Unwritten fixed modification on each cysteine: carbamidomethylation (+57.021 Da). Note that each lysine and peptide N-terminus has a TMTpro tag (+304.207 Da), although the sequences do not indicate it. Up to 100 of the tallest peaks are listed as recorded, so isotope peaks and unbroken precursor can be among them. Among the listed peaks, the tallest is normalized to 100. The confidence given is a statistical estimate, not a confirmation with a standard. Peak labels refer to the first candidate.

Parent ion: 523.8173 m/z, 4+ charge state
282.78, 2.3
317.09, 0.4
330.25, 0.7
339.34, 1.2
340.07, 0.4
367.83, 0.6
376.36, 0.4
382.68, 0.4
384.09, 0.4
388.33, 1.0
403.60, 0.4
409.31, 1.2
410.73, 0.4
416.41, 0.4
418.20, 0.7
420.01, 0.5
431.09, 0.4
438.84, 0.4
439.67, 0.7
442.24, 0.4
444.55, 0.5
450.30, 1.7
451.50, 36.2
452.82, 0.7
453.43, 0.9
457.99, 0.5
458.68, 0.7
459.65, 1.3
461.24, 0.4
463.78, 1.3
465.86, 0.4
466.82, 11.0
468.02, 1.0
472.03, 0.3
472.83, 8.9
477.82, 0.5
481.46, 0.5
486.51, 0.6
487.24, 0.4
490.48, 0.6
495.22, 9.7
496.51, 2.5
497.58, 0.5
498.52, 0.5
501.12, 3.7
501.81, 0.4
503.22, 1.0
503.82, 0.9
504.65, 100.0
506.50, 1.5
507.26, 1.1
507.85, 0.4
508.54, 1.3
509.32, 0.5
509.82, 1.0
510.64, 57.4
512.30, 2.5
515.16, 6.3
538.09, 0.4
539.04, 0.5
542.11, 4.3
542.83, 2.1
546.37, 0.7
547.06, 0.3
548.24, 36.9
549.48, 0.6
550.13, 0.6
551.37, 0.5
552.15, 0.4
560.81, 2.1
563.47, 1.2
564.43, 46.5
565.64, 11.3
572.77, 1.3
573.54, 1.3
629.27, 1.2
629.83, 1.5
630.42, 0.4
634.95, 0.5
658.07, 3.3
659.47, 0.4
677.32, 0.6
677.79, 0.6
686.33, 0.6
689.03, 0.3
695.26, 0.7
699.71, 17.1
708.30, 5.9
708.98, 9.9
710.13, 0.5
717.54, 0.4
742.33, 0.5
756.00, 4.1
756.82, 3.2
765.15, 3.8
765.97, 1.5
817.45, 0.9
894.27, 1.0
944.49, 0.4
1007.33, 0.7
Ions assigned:
282.78,y2(2+)
451.50,y1
510.64,y7(2+)
560.81,y8(2+)
564.43,y2
699.71,b11-H2O(2+)
756.00,b12-H2O(2+)
765.15,b12(2+)
Rank 1: HGCTVLTALGTILK [99%]
Theoretical neutral mass: 2091.2371 Da; Share of listed intensity explained: 38%; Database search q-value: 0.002; Precursor neutral mass: 2091.240 Da

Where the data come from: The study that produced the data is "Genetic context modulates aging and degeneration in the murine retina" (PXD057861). The sample originates from Mus musculus. The sample: material: retina; mixed conditions: nine mouse strains at 4, 12 and 18 months, both sexes, plus pooled carrier channel. Proteins were digested with trypsin. Setup: Orbitrap Eclipse, CID. The fragment scans are low resolution (about ±0.5 m/z).